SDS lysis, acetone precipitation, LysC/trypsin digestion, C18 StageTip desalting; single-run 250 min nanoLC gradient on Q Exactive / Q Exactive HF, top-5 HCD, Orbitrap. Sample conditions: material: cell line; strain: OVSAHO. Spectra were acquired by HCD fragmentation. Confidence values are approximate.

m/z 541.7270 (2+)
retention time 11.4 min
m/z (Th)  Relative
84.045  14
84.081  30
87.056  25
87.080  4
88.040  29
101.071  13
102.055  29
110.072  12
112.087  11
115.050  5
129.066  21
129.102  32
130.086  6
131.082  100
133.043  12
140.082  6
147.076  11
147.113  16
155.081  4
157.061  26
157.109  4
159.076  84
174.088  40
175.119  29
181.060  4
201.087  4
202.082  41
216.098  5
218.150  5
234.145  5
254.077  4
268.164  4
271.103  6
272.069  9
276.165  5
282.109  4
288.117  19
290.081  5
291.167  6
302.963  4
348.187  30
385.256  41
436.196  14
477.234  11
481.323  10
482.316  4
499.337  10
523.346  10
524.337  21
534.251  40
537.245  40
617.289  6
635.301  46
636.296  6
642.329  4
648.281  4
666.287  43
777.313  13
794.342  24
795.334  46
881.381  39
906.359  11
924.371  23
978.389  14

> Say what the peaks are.
131.082 a2; 159.076 b2; 795.334 y8; 635.301 y7; 202.082 int. GGS; 534.251 y6; 129.102 y1-H2O; 84.081 K-NH3 immonium; 348.187 y4; 102.055 E immonium; 924.371 y9; 288.117 b3; 147.113 y1; 84.045 E-H2O immonium; 978.389 y10-NH3; 777.313 y8-H2O; 133.043 C(cam) immonium; 477.234 y5; 906.359 y9-H2O; 291.167 y3; 130.086 y1-NH3; 617.289 y7-H2O; 234.145 y2

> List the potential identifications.
SAEC[Carbamidomethyl]TGEGGSK (prob. 99%)

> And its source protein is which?
Branched-chain-amino-acid aminotransferase, cytosolic (BCAT1, P54687), residues 9 to 19.